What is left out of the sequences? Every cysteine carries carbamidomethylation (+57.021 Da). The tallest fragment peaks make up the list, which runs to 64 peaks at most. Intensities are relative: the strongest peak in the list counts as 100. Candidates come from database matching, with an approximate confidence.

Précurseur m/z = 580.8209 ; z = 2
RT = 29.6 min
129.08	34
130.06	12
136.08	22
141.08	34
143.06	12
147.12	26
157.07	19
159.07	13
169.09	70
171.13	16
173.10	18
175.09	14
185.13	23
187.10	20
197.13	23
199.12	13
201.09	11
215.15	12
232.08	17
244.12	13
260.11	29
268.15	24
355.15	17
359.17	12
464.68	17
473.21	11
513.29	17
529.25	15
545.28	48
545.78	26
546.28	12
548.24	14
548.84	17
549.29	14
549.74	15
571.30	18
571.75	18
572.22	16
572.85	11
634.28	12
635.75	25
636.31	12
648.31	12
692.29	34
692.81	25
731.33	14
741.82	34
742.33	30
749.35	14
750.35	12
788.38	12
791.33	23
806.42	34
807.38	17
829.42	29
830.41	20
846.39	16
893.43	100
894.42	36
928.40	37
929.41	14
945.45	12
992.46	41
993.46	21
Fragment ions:
129.08	y1-H2O
141.08	a2
147.12	y1
169.09	b2
260.11	y2
268.15	b3
355.15	b4
513.29	b6
545.28	y11^2+
571.75	p-H2O^2+
648.31	y6
731.33	b8
749.35	y7
788.38	b9
806.42	y8
807.38	y8 isotope
893.43	y9
894.42	y9 isotope
992.46	y10
993.46	y10 isotope
Shortlist:
#1 APVSGTAM[Oxidation]GLIK, secure
Formula: C50H89N13O16S | Bonds covered: 10 of 11 | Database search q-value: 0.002 | Neutral mass: 1159.627 Da | Order not fixed by the main ion series: A7-M8

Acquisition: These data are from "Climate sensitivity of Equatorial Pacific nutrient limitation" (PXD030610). Recorded for this sample: organism: marine plankton community; material: filtered near-surface seawater particles. The protease used was trypsin. MS2 spectra: HCD, acquired on Orbitrap Fusion. Expect fragment mass errors of up to 0.5 m/z.